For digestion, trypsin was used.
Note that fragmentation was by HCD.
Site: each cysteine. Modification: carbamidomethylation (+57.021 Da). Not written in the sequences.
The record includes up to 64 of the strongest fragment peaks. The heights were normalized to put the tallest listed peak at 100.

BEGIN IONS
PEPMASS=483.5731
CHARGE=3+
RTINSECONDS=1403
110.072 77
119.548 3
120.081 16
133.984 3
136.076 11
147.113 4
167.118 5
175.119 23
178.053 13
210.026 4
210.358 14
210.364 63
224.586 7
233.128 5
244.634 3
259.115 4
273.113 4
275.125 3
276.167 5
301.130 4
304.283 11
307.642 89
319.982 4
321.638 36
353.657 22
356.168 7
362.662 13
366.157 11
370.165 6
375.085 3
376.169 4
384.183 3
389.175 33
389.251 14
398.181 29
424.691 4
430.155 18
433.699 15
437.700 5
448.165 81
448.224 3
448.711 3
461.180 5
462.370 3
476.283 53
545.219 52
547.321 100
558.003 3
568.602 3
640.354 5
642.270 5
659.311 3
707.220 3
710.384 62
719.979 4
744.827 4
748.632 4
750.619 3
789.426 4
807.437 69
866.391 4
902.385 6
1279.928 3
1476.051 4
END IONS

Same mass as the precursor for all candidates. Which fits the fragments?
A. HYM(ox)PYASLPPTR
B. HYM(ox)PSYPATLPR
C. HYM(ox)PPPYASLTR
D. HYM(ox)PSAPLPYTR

C, that is, HYM(ox)PPPYASLTR. b and y ions that find a matching peak: 7 for A, 6 for B, 16 for C and 7 for D.

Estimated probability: 99%
Annotation: {"y1": 175.119, "y2": 276.167, "y3": 389.251, "y4": 476.283, "y5": 547.321, "y6": 710.384, "y7": 807.437, "b2": 301.130, "b3": 448.165, "b3++": 224.586, "b4": 545.219, "b4++": 273.113, "b5": 642.270, "b5++": 321.638, "b6++": 370.165, "b7": 902.385, "y7-H2O": 789.426, "b3-H2O": 430.155, "imm. H": 110.072, "imm. Y": 136.076}